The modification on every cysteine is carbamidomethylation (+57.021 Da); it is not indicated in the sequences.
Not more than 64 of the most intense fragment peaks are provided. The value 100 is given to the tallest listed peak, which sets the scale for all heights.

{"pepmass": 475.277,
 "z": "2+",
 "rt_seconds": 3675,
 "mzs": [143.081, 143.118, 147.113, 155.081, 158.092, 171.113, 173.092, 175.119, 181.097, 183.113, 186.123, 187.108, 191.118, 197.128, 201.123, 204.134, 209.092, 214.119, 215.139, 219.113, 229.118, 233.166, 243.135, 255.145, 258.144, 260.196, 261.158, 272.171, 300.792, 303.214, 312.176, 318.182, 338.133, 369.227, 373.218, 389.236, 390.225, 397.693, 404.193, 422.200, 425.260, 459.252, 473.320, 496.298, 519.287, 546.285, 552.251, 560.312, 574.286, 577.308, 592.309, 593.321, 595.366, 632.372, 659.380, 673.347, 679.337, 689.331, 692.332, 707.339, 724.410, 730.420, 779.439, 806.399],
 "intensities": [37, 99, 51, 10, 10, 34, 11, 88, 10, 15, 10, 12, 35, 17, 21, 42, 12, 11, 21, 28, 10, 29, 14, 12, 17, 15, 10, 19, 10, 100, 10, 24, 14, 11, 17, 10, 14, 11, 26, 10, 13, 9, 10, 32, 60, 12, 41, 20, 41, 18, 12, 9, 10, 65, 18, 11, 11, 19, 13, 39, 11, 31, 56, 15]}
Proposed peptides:
- GLFLTDKR | fairly high, 95%
PTMs: none
Elemental formula: C43H72N12O12
Calculated mass: 948.5393 Da
Matched intensity: 36%
Bonds covered: 5 of 7
Protein: 24-hydroxycholesterol 7-alpha-hydroxylase (Cyp39a1, A6JJ27)
Protein positions: 181-188
Residues the ladder does not order: G1-L2, T5-D6
Peak identities:
ion	m/z
y1+	175.119
y2+	303.214
y4+	519.287
y5+	632.372
y6+	779.439
y6++	390.225
b2+	171.113
b3+	318.182
y1-NH3+	158.092
a2+	143.118

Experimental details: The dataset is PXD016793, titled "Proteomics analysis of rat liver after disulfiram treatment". The biological source of the sample is Rattus norvegicus. Sample conditions: strain: Sprague-Dawley; material: liver; treatment: none (standard diet alone); dose: 0 mg/kg body weight; medium: standard diet; time: 12 weeks. Digestion protease: trypsin. For these measurements the instrument was Q Exactive and fragmentation was done by HCD.